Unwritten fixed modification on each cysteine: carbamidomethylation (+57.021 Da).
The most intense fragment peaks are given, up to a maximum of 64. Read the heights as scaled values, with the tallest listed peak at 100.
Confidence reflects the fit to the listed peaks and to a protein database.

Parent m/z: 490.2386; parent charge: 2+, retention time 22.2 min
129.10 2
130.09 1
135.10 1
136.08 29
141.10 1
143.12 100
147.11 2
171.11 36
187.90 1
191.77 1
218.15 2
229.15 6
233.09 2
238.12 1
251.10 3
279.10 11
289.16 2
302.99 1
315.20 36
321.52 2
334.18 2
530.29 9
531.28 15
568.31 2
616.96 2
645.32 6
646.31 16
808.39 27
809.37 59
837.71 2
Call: AVYDTN(deam)PAK
Match confidence: confident, 99%
PTMs: deamidation on N6
Chemical formula: C43H66N10O16
Theoretical neutral mass: 978.4658 Da
Precursor error: -3.2 ppm
Protein match: Glycolipid transfer protein (GLTP, Q9NZD2)
Position in protein: 58-66
Order not fixed by the main ion series: A1-V2, T5-N6
Annotated peaks:
129.10,y_1-H2O
130.09,y_1-NH3
136.08,imm. Y
143.12,a_2
147.11,y_1
171.11,b_2
218.15,y_2
251.10,internal-YD-CO
279.10,internal-YD
315.20,y_3
334.18,b_3
531.28,y_5
646.31,y_6
809.37,y_7

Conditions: The biological material was derived from Homo sapiens. Protease for the digest: trypsin. Fragmentation technique: HCD.